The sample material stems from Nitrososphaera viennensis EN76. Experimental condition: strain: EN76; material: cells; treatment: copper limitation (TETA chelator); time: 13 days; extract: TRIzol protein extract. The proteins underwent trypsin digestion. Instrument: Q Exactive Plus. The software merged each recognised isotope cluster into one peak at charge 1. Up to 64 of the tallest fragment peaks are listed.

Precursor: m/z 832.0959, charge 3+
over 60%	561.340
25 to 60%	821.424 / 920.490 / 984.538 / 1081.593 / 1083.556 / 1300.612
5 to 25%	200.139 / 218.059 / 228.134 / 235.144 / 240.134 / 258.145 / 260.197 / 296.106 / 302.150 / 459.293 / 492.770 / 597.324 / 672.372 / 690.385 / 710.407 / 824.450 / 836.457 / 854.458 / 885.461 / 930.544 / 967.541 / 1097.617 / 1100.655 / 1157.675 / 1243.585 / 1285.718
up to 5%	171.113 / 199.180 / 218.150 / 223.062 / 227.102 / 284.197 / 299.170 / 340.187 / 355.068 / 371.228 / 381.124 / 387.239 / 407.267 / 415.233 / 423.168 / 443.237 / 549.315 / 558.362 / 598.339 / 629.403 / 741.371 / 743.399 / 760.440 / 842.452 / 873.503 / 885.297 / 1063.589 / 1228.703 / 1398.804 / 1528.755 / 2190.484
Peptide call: EKPEISGLINIGC(+57.02)YVMEPGFLK
Conf.: near certain
Lower-ranked matches: none
Modifications: carbamidomethylation on C13
Formula: C113H180N26O33S2
Matched intensity: 70%
Bond coverage: 15 of 21
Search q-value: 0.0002
From protein: Nucleotidyl-transferase (NVIE_006800, A0A060HHV8)
Residues: 157-178
Measured neutral mass: 2493.266 Da
Residues the ladder does not order: E1-K2, P3-I5, S6-G7, P18-G19, L21-K22
Fragment matches: 260.197 y2, 407.267 y3, 561.340 y5, 690.385 y6, 821.424 y7, 920.490 y8, 1083.556 y9, 1243.585 y10, 1300.612 y11, 258.145 b2, 597.324 b5, 299.170 b5++, 741.371 b7, 854.458 b8, 967.541 b9, 1081.593 b10, 672.372 y6-H2O, 240.134 b2-H2O, 836.457 b8-H2O, 1063.589 b10-H2O, 171.113 internal GL, 200.139 internal IN-CO, 218.059 internal GC(+57.02), 227.102 internal PE, 228.134 internal IN, 284.197 internal GLI, 302.150 internal PGF, 340.187 internal PEI, 371.228 internal ISGL, 381.124 internal GC(+57.02)Y, 415.233 internal PGFL, 423.168 internal C(+57.02)YV